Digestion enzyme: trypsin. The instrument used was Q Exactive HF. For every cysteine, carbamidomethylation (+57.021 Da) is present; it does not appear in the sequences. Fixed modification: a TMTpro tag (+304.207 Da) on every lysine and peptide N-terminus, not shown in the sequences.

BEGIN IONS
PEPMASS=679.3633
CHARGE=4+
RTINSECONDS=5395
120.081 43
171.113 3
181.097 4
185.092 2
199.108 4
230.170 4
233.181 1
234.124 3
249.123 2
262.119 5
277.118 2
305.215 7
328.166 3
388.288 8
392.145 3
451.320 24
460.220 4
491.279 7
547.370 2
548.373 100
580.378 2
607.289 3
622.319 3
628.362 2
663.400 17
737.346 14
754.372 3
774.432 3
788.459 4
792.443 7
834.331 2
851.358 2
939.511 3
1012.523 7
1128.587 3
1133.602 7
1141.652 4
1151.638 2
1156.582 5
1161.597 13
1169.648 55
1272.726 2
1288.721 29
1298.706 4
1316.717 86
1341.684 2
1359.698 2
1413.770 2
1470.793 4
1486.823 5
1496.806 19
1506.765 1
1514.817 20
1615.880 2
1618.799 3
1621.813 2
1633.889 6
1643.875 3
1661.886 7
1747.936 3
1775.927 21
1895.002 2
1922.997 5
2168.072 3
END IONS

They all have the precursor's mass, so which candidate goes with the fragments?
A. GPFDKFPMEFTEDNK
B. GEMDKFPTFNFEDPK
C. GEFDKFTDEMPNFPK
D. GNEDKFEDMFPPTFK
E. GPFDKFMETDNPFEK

(B)

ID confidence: very strong, 99%
Fragment assignments:
mz,ion
120.081,immonium F
171.113,int. PT-CO
181.097,int. PT-H2O
199.108,int. PT
234.124,int. FN-CO
249.123,int. TF
262.119,int. FN
277.118,int. FE
305.215,tag ion
392.145,int. FED
451.320,y1
460.220,int. PTFN
491.279,b2
548.373,y2
580.378,int. KF
607.289,int. PTFNF
622.319,b3
663.400,y3
737.346,b4
774.432,y4-H2O
792.443,y4
939.511,y5
1141.652,a5
1151.638,b5-H2O
1169.648,b5
1288.721,a6
1298.706,b6-H2O
1316.717,b6
1413.770,b7
1486.823,a8
1496.806,b8-H2O
1514.817,b8
1633.889,a9
1643.875,b9-H2O
1661.886,b9
1747.936,a10
1775.927,b10
1895.002,a11
1922.997,b11